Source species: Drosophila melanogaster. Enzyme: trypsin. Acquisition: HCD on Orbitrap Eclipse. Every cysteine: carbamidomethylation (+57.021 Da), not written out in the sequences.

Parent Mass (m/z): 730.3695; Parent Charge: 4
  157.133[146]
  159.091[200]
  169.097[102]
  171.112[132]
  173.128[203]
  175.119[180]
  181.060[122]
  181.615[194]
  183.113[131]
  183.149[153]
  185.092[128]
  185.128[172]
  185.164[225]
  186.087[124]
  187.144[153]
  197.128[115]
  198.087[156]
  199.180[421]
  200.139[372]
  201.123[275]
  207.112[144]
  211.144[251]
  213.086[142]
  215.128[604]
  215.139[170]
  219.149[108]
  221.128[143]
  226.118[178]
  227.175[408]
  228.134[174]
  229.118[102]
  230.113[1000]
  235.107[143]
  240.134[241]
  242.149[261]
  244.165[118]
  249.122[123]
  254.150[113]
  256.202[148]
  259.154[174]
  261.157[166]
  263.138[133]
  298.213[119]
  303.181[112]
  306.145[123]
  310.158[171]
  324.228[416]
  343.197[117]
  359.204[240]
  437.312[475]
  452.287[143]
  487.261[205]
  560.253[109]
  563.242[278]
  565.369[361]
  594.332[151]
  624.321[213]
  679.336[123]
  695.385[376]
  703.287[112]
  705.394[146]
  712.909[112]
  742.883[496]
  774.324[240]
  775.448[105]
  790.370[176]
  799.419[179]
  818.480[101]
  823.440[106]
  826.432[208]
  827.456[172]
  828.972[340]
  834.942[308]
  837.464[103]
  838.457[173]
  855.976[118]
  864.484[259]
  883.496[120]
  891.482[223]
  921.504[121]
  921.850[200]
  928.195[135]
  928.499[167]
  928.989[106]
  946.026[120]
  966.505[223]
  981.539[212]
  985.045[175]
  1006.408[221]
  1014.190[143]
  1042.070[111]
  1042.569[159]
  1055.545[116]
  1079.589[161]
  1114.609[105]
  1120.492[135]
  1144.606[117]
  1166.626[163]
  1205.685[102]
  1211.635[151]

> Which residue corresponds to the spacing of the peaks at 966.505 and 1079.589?
The gap equals 113.084 and corresponds to leucine or isoleucine (L/I), which has a residue mass of 113.084.

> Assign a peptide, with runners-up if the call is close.
NPSTSTDAYSLIALGNFSLQTLHQPSR, 0.99

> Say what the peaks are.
{"y13^2+": 742.883, "y15^2+": 834.942, "b8": 774.324, "y3": 359.204, "y8": 966.505, "y16^2+": 891.482, "b10-H2O": 1006.408, "y5": 624.321, "y15-NH3^2+": 826.432, "y4": 487.261, "y1": 175.119, "y14^2+": 799.419, "y7": 838.457, "y10": 1166.626, "y9": 1079.589, "b7": 703.287}

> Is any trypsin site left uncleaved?
Missed sites: 0.